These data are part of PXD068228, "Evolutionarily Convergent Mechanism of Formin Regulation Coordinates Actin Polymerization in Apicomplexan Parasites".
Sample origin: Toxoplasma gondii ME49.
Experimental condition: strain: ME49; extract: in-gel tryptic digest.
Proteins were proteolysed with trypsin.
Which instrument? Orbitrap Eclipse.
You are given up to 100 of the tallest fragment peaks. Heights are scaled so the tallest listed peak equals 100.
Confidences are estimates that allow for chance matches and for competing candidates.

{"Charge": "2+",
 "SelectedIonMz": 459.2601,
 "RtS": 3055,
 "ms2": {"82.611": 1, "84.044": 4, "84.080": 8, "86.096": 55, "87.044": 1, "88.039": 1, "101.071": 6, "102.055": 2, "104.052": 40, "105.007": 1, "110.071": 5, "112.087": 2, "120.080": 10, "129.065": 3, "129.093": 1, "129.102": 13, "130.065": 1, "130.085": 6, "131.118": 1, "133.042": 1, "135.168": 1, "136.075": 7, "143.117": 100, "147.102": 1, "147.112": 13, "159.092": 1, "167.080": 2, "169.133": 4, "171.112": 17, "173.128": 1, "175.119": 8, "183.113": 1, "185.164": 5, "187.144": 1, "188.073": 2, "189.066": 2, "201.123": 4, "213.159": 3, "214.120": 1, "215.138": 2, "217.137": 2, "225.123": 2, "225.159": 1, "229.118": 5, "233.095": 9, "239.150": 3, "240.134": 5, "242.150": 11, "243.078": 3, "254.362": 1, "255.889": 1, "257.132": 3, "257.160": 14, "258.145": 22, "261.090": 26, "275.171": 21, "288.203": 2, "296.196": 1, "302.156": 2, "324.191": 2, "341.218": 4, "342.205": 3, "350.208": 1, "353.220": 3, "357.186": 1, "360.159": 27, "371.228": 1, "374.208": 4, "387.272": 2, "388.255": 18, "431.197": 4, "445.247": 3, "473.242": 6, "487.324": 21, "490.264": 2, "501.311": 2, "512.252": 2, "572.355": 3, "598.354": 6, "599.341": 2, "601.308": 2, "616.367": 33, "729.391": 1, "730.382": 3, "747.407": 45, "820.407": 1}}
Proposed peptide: GLMEVIQK, 0.99
Modifications: none; Calculated mass: 916.5052 Da; Error: +0.5 ppm; Matched intensity: 84%; Source protein: Myosin-D (Q9XYF6); Residues: 650-657
Peak labels: y1 = 147.112, y2 = 275.171, y3 = 388.255, y4 = 487.324, y5 = 616.367, y6 = 747.407, y6++ = 374.208, b2 = 171.112, b3 = 302.156, b4 = 431.197, y1-H2O = 129.102, y1-NH3 = 130.085, y2-H2O = 257.160, y2-NH3 = 258.145, y3-NH3 = 371.228, y5-H2O = 598.354, y5-NH3 = 599.341, y6-H2O = 729.391, y6-NH3 = 730.382, b5-H2O = 512.252, a2 = 143.117, int. VI-CO = 185.164, int. EV-CO = 201.123, int. VI = 213.159, int. EV = 229.118, int. ME-CO = 233.095, int. IQ = 242.150, int. ME-H2O = 243.078, int. ME = 261.090, int. EVI-H2O = 324.191, int. VIQ = 341.218, int. EVI = 342.205, int. MEV = 360.159, int. LMEV = 473.242, immonium E-H2O = 84.044, immonium K-NH3 = 84.080, immonium L/I = 86.096, immonium Q = 101.071, immonium E = 102.055, immonium M = 104.052